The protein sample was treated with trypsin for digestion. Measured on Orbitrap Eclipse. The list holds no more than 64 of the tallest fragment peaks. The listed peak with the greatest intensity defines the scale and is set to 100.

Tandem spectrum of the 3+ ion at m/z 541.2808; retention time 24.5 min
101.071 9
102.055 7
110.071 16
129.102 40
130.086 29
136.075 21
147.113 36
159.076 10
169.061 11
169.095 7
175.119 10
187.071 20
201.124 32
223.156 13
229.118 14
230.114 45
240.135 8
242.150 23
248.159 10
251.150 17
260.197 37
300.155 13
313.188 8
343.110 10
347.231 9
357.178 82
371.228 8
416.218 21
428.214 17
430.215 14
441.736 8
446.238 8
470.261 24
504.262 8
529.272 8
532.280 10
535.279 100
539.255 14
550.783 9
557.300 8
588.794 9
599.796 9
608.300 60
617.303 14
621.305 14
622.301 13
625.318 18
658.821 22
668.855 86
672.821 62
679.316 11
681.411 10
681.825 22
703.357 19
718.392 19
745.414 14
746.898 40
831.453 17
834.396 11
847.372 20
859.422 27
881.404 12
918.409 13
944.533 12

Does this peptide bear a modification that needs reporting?
No, nothing to report.

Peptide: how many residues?
Number of residues: 14.

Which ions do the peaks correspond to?
| m/z | ion |
|---|---|
| 147.113 | y1 +K |
| 260.197 | y2 +L |
| 504.262 | y4 +DE |
| 745.414 | y6 +LQ |
| 441.736 | y7^2 +H |
| 668.855 | y11^2 |
| 446.238 | y11^3 |
| 718.392 | y12^2 +V |
| 746.898 | y13^2 +G |
| 187.071 | b2 +EG |
| 617.303 | b11^2 |
| 681.825 | b12^2 +E |
| 129.102 | y1-18 |
| 130.086 | y1-17 |
| 371.228 | y3-18 |
| 169.061 | b2-18 |
| 859.422 | b8-18 |
| 430.215 | b8-18^2 |
| 550.783 | b10-18^2 |
| 608.300 | b11-18^2 |
| 672.821 | b12-18^2 |
| 102.055 | a1 |
| 159.076 | a2 |
| 535.279 | parent-18^3 |
| 223.156 | internal HL-28 |
| 242.150 | internal LQ |
| 251.150 | internal HL |
| 357.178 | internal LQD |
| 101.071 | Q immonium |
| 110.071 | H immonium |

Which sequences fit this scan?
EGVSNRPHLQDELK (almost certain)